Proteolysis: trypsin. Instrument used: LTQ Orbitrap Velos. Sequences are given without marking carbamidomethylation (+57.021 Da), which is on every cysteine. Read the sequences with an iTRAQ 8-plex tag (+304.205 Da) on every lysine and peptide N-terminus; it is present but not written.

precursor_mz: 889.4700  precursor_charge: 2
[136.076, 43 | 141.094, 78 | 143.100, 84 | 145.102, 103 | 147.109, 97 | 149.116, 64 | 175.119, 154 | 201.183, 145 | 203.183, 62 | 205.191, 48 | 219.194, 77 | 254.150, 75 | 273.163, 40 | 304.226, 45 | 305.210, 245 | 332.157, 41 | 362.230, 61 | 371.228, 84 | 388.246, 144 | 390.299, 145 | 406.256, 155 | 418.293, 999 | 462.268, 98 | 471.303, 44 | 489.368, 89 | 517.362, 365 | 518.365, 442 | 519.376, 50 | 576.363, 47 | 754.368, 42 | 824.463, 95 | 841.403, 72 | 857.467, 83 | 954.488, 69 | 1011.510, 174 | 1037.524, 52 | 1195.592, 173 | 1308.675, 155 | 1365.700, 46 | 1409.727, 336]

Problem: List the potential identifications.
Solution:
* TLGTM(ox)LSYEISSR (very high)

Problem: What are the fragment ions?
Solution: 136.076 = imm. Y, 175.119 = y1, 305.210 = whole tag, 332.157 = y3-NH3, 406.256 = b1, 462.268 = y4, 576.363 = b3, 754.368 = y6, 824.463 = b5, 841.403 = y7, 857.467 = precursor-CH4SO++, 954.488 = y8, 1037.524 = y9-CH4SO, 1195.592 = y11-CH4SO, 1308.675 = y12-CH4SO

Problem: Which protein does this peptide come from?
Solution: glutamate synthase (ferredoxin) (GltX, B7GAZ5), residues 1352 to 1364.